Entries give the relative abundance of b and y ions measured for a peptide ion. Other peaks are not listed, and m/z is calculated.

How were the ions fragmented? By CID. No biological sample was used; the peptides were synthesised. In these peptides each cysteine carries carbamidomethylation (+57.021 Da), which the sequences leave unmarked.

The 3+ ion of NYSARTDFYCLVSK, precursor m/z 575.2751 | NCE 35
234.145 1 y2+
278.114 8 b2+
303.668 1 y5++
333.213 1 y3+
347.169 1 b6++
365.146 1 b3+
385.199 1 y6++
404.683 1 b7++
446.297 2 y4+
458.733 2 y7++
478.217 1 b8++
516.247 1 y8++
566.771 6 y9++
592.284 1 b5+
606.328 3 y5+
639.764 1 b10++
644.821 2 y10++
680.340 10 y11++
693.331 1 b6+
696.306 1 b11++
723.856 100 y12++
745.840 1 b12++
769.391 3 y6+
805.388 4 y13++
808.358 1 b7+
916.460 1 y7+
955.427 1 b8+
1278.521 1 b10+

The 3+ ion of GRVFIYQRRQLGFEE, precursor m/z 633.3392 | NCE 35
214.130 4 b2+
230.637 1 b4++
277.103 7 y2+
287.179 1 b5++
313.198 1 b3+
368.711 1 b6++
424.171 2 y3+
439.722 1 y7++
460.267 4 b4+
481.193 2 y4+
510.791 6 b8++
517.773 4 y8++
573.351 12 b5+
581.802 5 y9++
588.841 15 b9++
594.277 5 y5+
652.870 3 b10++
663.333 9 y10++
709.412 2 b11++
719.875 22 y11++
722.336 2 y6+
736.414 4 b6+
737.923 3 b12++
793.410 60 y12++
811.457 2 b13++
842.944 100 y13++
864.473 3 b7+
875.979 3 b14++
878.437 6 y7+
1020.574 1 b8+
1034.538 1 y8+
1162.596 1 y9+
1325.660 1 y10+

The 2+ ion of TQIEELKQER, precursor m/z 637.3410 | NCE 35
230.114 48 b2+
304.162 9 y2+
337.203 1 y5++
343.198 13 b3+
401.725 2 y6++
432.220 53 y3+
466.246 5 y7++
472.240 10 b4+
522.788 83 y8++
550.285 1 b9++
560.315 49 y4+
586.817 11 y9++
601.283 15 b5+
673.399 45 y5+
714.367 15 b6+
802.442 58 y6+
842.462 3 b7+
931.484 98 y7+
970.520 8 b8+
1044.568 100 y8+
1099.563 12 b9+
1172.627 1 y9+

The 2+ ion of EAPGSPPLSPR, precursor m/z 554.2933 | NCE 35
175.119 1 y1+
201.087 1 b2+
272.172 2 y2+
285.174 1 y5++
298.140 1 b3+
333.700 8 y6++
355.161 1 b4+
359.204 4 y3+
377.216 1 y7++
442.193 4 b5+
454.253 100 y9++
472.288 1 y4+
489.772 1 y10++
539.246 1 b6+
569.341 1 y5+
636.299 1 b7+
666.393 32 y6+
749.383 1 b8+
753.425 1 y7+
810.447 1 y8+
836.415 1 b9+
907.500 2 y9+
933.468 1 b10+
978.537 1 y10+